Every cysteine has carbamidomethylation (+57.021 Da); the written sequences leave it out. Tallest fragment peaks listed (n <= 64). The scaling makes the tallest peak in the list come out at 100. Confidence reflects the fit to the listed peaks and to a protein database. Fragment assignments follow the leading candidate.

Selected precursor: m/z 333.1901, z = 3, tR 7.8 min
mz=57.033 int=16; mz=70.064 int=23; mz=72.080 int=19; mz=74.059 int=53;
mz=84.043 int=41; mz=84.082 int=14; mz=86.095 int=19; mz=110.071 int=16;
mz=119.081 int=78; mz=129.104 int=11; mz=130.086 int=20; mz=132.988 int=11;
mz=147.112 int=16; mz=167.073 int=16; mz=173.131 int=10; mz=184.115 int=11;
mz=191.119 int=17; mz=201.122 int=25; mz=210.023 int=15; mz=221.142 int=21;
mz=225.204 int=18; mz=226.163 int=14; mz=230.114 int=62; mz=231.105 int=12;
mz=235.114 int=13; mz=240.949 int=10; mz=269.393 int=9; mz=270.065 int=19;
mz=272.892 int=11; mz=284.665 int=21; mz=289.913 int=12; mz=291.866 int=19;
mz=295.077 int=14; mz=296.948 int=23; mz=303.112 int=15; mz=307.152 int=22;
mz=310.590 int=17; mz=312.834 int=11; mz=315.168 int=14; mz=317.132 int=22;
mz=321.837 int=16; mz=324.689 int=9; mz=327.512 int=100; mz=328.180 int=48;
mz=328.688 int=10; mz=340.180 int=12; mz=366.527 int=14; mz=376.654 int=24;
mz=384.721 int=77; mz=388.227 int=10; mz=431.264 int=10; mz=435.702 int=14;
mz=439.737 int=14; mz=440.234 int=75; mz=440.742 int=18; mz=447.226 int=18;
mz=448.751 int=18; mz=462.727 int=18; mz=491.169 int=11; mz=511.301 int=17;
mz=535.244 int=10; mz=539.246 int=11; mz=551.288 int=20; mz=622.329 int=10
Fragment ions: 72.08 imm(V), 74.06 y1^2, 84.04 imm(Q-NH3), 84.08 imm(K-NH3), 86.10 imm(L/I), 110.07 imm(H), 130.09 y1-NH3, 147.11 y1, 201.12 y2-NH3, 230.11 b2, 284.67 y5^2, 327.51 p-NH3^3, 328.18 y6^2, 384.72 y7^2, 431.26 y4, 439.74 y8-H2O^2, 440.23 y8-NH3^2, 448.75 y8^2, 551.29 y5-NH3
Assignment: TQLSHNVAK (0.90)
PTMs: none; Calculated monoisotopic mass: 996.5352 Da; Precursor error: +13.2 ppm; Bonds covered: 6 of 8; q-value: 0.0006; Source protein: NADH-cytochrome b5 reductase (L484_020174, W9QYB4); Location: 53-61; Neutral mass: 996.548 Da

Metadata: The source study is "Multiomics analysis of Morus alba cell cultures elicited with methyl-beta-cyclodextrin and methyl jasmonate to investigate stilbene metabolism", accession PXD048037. The biological material was derived from Morus alba. Experimental condition: material: suspension culture cells; extract: total protein, phenol extraction, tryptic digest. Proteins were proteolysed with trypsin. Fragment spectra were generated by CID and measured on 6550 iFunnel Q-TOF LC/MS.